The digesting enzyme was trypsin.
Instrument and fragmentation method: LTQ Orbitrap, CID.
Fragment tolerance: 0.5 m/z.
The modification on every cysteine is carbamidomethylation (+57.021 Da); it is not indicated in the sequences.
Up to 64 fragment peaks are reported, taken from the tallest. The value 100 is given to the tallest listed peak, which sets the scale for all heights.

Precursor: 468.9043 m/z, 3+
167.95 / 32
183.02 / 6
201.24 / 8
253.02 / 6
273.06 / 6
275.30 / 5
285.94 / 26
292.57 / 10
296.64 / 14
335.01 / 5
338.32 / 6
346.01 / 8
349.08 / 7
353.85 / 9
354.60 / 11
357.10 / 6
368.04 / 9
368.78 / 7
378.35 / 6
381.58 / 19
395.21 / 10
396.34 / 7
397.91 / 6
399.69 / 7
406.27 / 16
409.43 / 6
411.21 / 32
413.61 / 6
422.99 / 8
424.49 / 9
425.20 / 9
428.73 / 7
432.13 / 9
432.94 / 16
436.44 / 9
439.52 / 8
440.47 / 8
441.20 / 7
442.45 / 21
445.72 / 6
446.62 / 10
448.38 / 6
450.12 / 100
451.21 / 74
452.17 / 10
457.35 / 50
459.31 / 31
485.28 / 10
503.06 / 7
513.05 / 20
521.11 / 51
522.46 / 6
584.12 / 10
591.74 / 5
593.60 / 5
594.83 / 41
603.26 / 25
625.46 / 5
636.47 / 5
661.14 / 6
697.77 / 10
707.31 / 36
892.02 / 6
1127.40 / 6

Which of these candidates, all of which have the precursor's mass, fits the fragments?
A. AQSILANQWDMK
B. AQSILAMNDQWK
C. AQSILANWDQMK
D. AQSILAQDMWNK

Answer: C (AQSILANWDQMK).

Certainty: 99%
Matched peaks:
  183.02 b2-NH3
  292.57 b6++
  406.27 y3
  411.21 y6++
  442.45 b8++
  446.62 y7++
  485.28 a5
  513.05 b5
  521.11 y4
  584.12 b6
  603.26 y10++
  707.31 y5
  1127.40 b10